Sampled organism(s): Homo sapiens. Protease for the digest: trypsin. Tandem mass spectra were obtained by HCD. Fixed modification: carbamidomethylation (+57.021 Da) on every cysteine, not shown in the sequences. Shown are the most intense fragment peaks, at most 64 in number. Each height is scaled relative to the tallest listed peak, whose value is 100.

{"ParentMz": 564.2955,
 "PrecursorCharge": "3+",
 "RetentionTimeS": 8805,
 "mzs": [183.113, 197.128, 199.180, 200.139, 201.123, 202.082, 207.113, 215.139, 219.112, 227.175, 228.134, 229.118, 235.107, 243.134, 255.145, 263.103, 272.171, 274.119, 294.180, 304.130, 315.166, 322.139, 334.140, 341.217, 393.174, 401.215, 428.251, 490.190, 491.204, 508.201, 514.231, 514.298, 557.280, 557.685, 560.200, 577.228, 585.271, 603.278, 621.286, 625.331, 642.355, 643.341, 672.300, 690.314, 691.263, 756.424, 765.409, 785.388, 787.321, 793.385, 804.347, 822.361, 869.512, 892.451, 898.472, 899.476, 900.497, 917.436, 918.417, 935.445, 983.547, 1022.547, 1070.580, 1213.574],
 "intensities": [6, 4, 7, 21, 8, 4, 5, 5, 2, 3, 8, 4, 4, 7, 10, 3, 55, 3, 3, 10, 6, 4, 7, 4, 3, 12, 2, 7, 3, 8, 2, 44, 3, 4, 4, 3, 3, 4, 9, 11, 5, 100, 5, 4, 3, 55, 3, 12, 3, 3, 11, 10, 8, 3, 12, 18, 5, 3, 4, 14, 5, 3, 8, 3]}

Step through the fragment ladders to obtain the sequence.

The precursor at m/z 564.2955 with charge 3+ has a neutral mass of 1689.865 Da.

y series, reading in from the C-terminus, initial value water plus a proton (19.018):
y2 272.171: +253.153 = a gap consistent with P + R
y3 401.215: +129.044 = E
y4 514.298: +113.083 = L/I
y5 643.341: +129.043 = a gap consistent with E
y6 756.424: +113.083 = L/I
y7 869.512: +113.088 = L/I
y8 983.547: +114.035 = N
y9 1070.580: +87.033 = S
From the final y ion to the whole peptide (MH+): 620.29 = residues left unassigned

The b-ion series, read from the N-terminus, with a start of 1.007 (one proton):
b? 322.139: +321.132 = residues left unassigned
b? 393.174: +71.035 = A
b? 508.201: +115.027 = D
b? 621.286: +113.085 = L/I
b? 822.361: +201.075 = a gap consistent with N + S
b? 935.445: +113.084 = L/I

These singly charged ions give only part of the sequence: [321.132 Da]ADLSNLL[129.043 Da]LE[253.153 Da]. L stands for leucine or isoleucine, which have the same mass.

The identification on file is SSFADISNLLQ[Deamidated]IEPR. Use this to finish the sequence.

Gap 321.132 -> SSF (321.132)
Gap 129.043 -> Q[Deamidated] (129.043)
Gap 253.153 -> PR (253.154)
Total: 1689.857 Da calculated, 1689.865 Da from the precursor.

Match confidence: 0.99
Fragment annotation:
- 272.17: y2
- 401.22: y3
- 514.30: y4
- 643.34: y5
- 756.42: y6
- 869.51: y7
- 983.55: y8
- 1070.58: y9
- 322.14: b3
- 393.17: b4
- 508.20: b5
- 621.29: b6
- 822.36: b8
- 935.45: b9
- 255.15: y2-17
- 625.33: y5-18
- 304.13: b3-18
- 490.19: b5-18
- 603.28: b6-18
- 690.31: b7-18
- 804.35: b8-18
- 917.44: b9-18
- 918.42: b9-17
- 183.11: internal-IS-18
- 199.18: internal-LL-28
- 200.14: internal-NL-28
- 201.12: internal-IS
- 202.08: internal-SN
- 207.11: internal-SF-28
- 215.14: internal-LQ[Deamidated]-28
- 219.11: internal-FA
- 227.18: internal-LL
- 228.13: internal-NL
- 229.12: internal-DI
- 235.11: internal-SF
- 243.13: internal-LQ[Deamidated]
- 315.17: internal-ISN
- 334.14: internal-FAD
- 341.22: internal-NLL
- 428.25: internal-ISNL